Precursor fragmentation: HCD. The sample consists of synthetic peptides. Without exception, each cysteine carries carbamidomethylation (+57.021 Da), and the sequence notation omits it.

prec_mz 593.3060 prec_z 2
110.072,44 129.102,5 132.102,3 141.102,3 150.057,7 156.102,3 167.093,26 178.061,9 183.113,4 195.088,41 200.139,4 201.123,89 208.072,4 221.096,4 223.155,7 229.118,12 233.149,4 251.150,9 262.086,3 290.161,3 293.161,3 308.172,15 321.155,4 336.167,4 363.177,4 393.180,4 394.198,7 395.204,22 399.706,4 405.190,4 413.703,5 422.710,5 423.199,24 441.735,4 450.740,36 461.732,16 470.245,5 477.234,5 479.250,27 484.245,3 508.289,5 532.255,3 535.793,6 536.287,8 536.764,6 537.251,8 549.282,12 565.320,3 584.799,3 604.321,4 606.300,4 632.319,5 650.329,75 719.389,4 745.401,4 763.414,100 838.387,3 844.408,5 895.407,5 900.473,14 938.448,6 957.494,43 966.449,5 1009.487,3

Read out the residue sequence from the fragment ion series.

The precursor at m/z 593.3060, charge 2+, has a neutral mass of 1184.597 Da.

The y ions, taken from the C-terminus, build up from water plus a proton (19.018):
y1 132.102: +113.084 = L/I
y2 233.149: +101.047 = T
y3 393.180: +160.031 = C(+57.02)
y4 549.282: +156.102 = R
y5 650.329: +101.047 = T
y6 763.414: +113.085 = L/I
y7 900.473: +137.059 = H
y8 957.494: +57.021 = G
How far from the last y ion to MH+? 228.11 = a gap, perhaps D + L/I, or E + V, or M + P

b ions: N-terminus first, starting mass one proton (1.007):
b2 229.118: +228.111 = a gap, perhaps D + L/I, or E + V, or M + P
b4 423.199: +194.081 = a gap, perhaps G + H
b5 536.287: +113.088 = L/I

That gives {228.111}GHLTRCTL; these steps do not settle the rest. L = Leu or Ile.

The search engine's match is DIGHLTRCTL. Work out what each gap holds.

The gap of 228.111 is DI, calculated 228.111.
The whole peptide comes to 1184.597 Da, against 1184.597 measured.

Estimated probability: 99%
Interpreted peaks:
132.102 y1
233.149 y2
393.180 y3
549.282 y4
650.329 y5
763.414 y6
900.473 y7
450.740 y7++
957.494 y8
479.250 y8++
535.793 y9++
229.118 b2
423.199 b4
536.287 b5
477.234 b8++
532.255 y4-NH3
632.319 y5-H2O
745.401 y6-H2O
441.735 y7-H2O++
470.245 y8-H2O++
405.190 b4-H2O
201.123 a2
395.204 a4
508.289 a5
584.799 prec-NH3++
167.093 internal-GH-CO
195.088 internal-GH
223.155 internal-HL-CO
251.150 internal-HL
262.086 internal-CT
308.172 internal-IGH
110.072 Imm-H